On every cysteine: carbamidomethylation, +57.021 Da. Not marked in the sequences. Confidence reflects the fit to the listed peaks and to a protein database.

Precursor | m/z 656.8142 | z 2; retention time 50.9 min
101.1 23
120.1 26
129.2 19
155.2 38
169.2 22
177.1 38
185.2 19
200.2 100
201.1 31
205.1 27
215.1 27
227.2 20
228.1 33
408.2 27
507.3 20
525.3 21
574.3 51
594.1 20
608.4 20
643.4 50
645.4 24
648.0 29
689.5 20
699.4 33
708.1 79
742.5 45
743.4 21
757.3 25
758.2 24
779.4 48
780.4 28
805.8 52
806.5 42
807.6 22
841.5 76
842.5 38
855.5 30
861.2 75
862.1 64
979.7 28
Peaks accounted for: 408.2 [y3 +TCK], 507.3 [y4 +V], 594.1 [y5 +S], 708.1 [y6 +N], 779.4 [y7 +A], 979.7 [y9 +SL], 205.1 [b2 +GF], 806.5 [b8], 129.2 [y1-H2O], 177.1 [a2], 648.0 [p-H2O^2], 120.1 [imm(F)], 780.4 [y7 13C], 807.6 [b8 13C]
Proposed peptide: GFESLANSVTCK
Confidence: secure
Calculated monoisotopic mass: 1311.6129 Da | Error: +0.7 ppm | Explained intensity: 32% | Organism: Toxoplasma gondii | Order not shown by the fragments: G1-F2, S4-L5, T10-K12

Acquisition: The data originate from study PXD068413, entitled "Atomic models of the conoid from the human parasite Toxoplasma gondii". The specimen is from Toxoplasma gondii. Digestion enzyme: trypsin. The experiment used Orbitrap Eclipse as its mass spectrometer. Fragments were measured at unit resolution, so match them within 0.5 m/z.